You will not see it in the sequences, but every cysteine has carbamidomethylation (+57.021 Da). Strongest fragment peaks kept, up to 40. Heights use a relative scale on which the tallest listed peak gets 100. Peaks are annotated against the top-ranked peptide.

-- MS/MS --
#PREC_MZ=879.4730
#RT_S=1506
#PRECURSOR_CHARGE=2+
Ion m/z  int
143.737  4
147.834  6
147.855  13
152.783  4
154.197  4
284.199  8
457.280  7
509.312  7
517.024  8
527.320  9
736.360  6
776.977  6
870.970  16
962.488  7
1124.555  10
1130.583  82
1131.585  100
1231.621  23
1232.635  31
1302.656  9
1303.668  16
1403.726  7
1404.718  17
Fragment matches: 962.488 is y9; 1130.583 is y11; 1231.621 is y12; 1302.656 is y13; 1403.726 is y14; 284.199 is b3; 527.320 is b6; 509.312 is b6-H2O; 870.970 is prec-NH3^2+; 1131.585 is y11 13C; 1232.635 is y12 13C
Proposed peptide: LVAATATPATQDSSVVAR - 0.90
Modifications: none | Chemical formula: C74H128N22O27 | Precursor error: -0.3 ppm | Intensity explained: 75% | Bond coverage: 6 of 17 | Species: Ferrimicrobium acidiphilum | Observed mass: 1756.931 Da | Order not fixed by the main ion series: L1-A3, P8-A9, T10-R18

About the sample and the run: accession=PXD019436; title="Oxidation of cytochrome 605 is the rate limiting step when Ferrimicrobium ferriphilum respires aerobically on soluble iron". Sample origin: Ferrimicrobium acidiphilum DSM 19497. Experimental condition: strain: DSM 19497; material: cells. The enzyme used for digestion was trypsin. Data were collected with HCD fragmentation on Orbitrap Fusion.